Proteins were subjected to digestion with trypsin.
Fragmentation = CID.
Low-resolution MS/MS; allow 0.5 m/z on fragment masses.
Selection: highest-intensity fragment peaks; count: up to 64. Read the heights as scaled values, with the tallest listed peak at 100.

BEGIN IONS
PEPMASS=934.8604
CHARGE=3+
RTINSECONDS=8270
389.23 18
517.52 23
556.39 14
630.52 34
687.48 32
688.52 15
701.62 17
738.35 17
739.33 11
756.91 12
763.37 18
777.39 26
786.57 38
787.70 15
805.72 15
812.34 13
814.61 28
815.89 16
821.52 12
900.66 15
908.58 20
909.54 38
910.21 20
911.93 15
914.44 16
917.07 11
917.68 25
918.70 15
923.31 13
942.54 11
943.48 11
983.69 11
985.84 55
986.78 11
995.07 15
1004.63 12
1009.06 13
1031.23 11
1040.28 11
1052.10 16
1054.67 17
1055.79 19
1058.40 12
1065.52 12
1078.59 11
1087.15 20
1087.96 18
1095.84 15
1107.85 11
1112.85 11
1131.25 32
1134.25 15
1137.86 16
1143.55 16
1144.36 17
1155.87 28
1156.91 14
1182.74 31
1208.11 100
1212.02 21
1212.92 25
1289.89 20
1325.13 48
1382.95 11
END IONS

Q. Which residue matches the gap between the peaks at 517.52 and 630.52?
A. Subtraction gives 113.00, which matches the residue mass of leucine or isoleucine (L/I) (113.08).

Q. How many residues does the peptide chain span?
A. 27 residues in total.

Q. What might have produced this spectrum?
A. VSNVK(+8.01)PGQWLGVFGIGGLGNLALQYAK(+8.01), 99%

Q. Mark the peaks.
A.
  1208.11 b24(2+)
  985.84 y9
  1325.13 b26(2+)
  909.54 b18(2+)
  630.52 y5
  814.61 y7
  1155.87 y11
  1212.92 y12
  517.52 y4
  701.62 y6
  1137.86 y11-H2O
  1134.25 y22(2+)
  1156.91 y11+i
  1004.63 b9
  1382.95 y14
  986.78 y9+i

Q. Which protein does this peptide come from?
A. Alcohol dehydrogenase (adh, Q99W07), residues 156 to 182.